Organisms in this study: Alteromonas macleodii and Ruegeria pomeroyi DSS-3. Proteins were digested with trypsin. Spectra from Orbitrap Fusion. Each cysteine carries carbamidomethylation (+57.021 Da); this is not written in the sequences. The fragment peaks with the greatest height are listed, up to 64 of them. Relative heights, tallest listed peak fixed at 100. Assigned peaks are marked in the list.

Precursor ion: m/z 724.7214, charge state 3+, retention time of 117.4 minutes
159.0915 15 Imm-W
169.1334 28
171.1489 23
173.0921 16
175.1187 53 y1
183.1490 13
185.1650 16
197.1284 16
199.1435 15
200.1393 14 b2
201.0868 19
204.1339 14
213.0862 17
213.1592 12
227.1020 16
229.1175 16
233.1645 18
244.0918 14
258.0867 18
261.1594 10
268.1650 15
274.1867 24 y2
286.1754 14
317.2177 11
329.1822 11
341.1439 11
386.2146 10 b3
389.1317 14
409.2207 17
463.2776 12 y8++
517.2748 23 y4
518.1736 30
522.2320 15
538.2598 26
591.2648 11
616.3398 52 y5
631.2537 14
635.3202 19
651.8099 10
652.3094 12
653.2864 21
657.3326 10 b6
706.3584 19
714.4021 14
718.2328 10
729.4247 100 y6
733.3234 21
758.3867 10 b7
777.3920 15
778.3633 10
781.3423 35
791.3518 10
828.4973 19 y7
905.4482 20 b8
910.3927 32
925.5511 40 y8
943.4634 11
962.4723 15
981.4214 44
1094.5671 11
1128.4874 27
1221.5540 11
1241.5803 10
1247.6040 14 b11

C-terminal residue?
R, that is, arginine.

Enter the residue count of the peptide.
Peptide length = 19 residues.

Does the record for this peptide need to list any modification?
None.

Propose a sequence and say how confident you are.
1. AKWAAETFLDNPVLVNEVR, 99%
Likely co-fragmented peptide: VVSMPCMELFAEQDEAYR (3+, m/z 725.66): 199.1435 [b2], 286.1754 [b3], 409.2207 [y3], 538.2598 [y4], 653.2864 [y5], 781.3423 [y6], 910.3927 [y7], 981.4214 [y8], 1128.4874 [y9], 1241.5803 [y10]